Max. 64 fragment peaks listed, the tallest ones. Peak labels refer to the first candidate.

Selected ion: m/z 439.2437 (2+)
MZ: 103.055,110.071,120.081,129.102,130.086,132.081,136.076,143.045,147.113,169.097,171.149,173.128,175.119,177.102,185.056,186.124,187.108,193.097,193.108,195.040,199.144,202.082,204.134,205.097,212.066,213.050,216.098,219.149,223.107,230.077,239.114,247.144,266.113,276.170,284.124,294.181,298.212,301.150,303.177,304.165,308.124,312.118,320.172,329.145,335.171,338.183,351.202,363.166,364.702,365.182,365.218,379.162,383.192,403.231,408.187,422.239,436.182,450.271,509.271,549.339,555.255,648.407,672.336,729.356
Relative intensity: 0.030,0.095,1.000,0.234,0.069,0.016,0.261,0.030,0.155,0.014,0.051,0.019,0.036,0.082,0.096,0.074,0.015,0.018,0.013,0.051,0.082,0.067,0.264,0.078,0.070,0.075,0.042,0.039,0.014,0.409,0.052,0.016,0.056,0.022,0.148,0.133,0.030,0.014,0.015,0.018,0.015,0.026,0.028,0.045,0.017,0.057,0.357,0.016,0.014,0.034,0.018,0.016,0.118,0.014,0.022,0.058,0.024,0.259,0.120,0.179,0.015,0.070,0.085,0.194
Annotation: {"120.081": "F immonium", "129.102": "y1-H2O", "130.086": "y1-NH3", "147.113": "y1", "171.149": "internal VV-CO", "177.102": "internal FG-CO", "186.124": "y2-H2O", "187.108": "y2-NH3", "199.144": "internal VV", "202.082": "a2", "204.134": "y2", "205.097": "internal FG", "212.066": "b2-H2O", "213.050": "b2-NH3", "219.149": "internal VF-CO", "230.077": "b2", "247.144": "internal VF", "298.212": "internal VVV", "301.150": "a3", "304.165": "internal VFG", "312.118": "b3-NH3", "329.145": "b3", "351.202": "y3", "403.231": "internal VVFG", "450.271": "y4", "509.271": "b5-H2O", "549.339": "y5", "648.407": "y6"}
Candidate: DNVVVFGK (confidence 99%)
Modifications: none | Formula: C40H64N10O12 | Theoretical neutral mass: 876.4705 Da | Bond coverage: 6 of 7 | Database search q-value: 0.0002

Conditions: Digestion of the proteins employed trypsin. MS used: Q Exactive HF-X.